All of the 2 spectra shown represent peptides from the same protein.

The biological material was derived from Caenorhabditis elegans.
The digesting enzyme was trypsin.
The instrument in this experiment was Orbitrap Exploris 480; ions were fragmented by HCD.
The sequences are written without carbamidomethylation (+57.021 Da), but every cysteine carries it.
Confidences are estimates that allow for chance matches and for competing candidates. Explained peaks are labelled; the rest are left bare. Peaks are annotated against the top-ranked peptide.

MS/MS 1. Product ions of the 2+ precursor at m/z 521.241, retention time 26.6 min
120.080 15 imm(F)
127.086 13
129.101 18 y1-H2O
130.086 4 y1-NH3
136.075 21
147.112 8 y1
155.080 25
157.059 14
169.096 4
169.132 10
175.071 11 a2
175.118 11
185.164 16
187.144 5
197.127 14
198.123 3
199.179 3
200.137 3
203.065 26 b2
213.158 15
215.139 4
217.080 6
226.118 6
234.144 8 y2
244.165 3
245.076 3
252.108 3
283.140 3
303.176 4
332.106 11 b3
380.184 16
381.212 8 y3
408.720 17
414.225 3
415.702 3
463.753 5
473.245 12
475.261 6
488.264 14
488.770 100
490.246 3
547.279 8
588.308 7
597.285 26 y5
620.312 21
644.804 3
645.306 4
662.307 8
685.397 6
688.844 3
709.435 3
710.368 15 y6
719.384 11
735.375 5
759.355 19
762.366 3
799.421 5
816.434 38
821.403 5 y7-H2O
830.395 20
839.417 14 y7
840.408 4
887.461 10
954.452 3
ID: SDELSEFSK (99%)

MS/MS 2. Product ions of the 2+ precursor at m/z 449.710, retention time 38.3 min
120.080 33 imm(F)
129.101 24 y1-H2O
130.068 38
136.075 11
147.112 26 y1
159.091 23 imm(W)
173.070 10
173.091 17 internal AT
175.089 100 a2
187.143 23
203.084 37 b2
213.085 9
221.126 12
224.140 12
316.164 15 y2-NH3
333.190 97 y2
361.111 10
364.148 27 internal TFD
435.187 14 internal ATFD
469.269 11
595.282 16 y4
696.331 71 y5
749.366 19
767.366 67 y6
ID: MATFDWK (98%)

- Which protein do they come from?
  Acyl-coenzyme A oxidase acox-3 (acox-3, Q20992).

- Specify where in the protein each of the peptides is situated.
  MATFDWK (12-18), SDELSEFSK (372-380).

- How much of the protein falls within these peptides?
  16 of its 667 residues (2%).